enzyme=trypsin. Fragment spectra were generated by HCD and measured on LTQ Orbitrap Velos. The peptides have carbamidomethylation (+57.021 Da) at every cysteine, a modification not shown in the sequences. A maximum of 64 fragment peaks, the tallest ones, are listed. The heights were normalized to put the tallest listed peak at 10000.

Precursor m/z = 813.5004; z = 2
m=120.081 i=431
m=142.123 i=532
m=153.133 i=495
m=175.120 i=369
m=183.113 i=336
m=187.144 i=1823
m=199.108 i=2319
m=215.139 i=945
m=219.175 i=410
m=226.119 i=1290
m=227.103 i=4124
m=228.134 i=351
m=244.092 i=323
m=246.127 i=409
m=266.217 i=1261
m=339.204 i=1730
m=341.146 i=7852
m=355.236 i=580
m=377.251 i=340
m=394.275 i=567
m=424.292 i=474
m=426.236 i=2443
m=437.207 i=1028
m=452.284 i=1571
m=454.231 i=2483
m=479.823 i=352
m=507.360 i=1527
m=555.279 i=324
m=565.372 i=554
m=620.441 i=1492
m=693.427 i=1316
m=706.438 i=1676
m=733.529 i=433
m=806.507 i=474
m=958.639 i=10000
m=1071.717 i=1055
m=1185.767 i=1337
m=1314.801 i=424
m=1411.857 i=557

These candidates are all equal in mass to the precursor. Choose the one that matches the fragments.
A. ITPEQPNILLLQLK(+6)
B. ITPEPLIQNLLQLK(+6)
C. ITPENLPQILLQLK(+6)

Choose C, ITPENLPQILLQLK(+6). Matched b and y ions by option: 11 for A, 10 for B and 15 for C.

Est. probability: 0.99
Ions assigned: 153.133 (y1), 187.144 (a2), 199.108 (TP internal), 215.139 (b2), 226.119 (PQ internal), 227.103 (PE internal), 228.134 (NL internal), 244.092 (EN internal), 266.217 (y2), 339.204 (LPQ internal), 341.146 (PEN internal), 355.236 (QIL internal), 377.251 (y3-17), 394.275 (y3), 452.284 (LPQI internal), 454.231 (PENL internal), 479.823 (y8(2+)), 507.360 (y4), 555.279 (b5), 565.372 (PQILL internal), 620.441 (y5), 693.427 (PQILLQ internal), 706.438 (y12(2+)), 733.529 (y6), 958.639 (y8), 1071.717 (y9), 1185.767 (y10), 1314.801 (y11), 1411.857 (y12)